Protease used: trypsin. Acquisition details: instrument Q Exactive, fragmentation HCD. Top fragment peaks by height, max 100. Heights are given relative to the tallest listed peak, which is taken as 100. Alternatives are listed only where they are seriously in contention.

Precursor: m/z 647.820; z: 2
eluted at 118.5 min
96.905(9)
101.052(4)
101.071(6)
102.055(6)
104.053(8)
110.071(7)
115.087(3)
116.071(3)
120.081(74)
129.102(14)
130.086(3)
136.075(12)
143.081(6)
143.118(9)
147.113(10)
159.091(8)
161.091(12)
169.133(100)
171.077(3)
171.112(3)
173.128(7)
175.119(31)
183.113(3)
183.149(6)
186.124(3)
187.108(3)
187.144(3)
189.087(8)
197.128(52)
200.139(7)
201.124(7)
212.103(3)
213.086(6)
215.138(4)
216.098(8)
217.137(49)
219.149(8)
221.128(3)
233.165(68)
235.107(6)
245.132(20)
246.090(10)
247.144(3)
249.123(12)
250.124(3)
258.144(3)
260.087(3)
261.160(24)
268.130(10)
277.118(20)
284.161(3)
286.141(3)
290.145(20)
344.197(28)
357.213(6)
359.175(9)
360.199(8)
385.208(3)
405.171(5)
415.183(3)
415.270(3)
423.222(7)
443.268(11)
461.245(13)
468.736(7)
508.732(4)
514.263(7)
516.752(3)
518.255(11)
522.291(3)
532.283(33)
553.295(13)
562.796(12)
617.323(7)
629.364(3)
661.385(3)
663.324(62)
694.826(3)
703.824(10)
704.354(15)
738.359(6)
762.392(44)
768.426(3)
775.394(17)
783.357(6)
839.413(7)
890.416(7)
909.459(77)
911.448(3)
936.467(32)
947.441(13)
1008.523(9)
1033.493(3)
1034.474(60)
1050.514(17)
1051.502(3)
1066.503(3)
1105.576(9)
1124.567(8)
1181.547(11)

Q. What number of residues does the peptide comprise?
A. It contains 11 residues.

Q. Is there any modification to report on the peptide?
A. No, there is none to report.

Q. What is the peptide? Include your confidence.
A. IMNPTTDVFEK 0.99

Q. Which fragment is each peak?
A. 102.055 imm E | 104.053 imm M | 120.081 imm F | 129.102 y_1-18 | 130.086 y_1-17 | 147.113 y_1 | 217.137 a_2 | 245.132 b_2 | 258.144 y_2-18 | 359.175 b_3 | 415.183 int PTTD | 423.222 y_3 | 468.736 y_8^2 | 516.752 y_9-18^2 | 522.291 y_4 | 738.359 y_6 | 839.413 y_7 | 936.467 y_8 | 1033.493 y_9-17 | 1050.514 y_9 | 1181.547 y_10

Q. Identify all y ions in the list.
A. y1, y3, y4, y6, y7, y8, y9 and y10.